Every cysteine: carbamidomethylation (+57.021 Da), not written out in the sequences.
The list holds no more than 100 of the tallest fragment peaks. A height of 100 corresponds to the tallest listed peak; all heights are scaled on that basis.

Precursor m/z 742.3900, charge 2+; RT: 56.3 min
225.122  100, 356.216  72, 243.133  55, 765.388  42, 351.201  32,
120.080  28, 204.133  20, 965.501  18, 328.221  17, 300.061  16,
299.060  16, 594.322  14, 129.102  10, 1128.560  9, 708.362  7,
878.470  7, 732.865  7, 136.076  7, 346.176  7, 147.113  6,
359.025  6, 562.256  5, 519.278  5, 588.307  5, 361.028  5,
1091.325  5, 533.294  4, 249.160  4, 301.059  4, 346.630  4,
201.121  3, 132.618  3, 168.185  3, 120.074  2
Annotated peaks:
- 147.11: y1 +K
- 204.13: y2 +G
- 351.20: y3 +F
- 594.32: y6 +GSV
- 708.36: y7 +N
- 765.39: y8 +G
- 878.47: y9 +I
- 965.50: y10 +S
- 1128.56: y11 +Y
- 243.13: b2 +[+42.0106]-SL
- 356.22: b3 +L
- 519.28: b4 +Y
- 129.10: y1-H2O
- 346.18: y7-NH3²⁺
- 225.12: b2-H2O
- 328.22: a3
- 201.12: internal SI
- 120.08: imm F
- 136.08: imm Y
Likeliest peptide: [+42.0106]-SLLYSIGNGSVFGK
Reliability: confident
Formula: C68H106N16O21
Error: -4.3 ppm
Intensity explained: 84%
Bond coverage: 10 of 13
Species: Homo sapiens
Observed mass: 1482.765 Da
Order not shown by the fragments: S1-L2, G9-V11

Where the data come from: The sample analysed here came from Homo sapiens. Peptides were fragmented with HCD.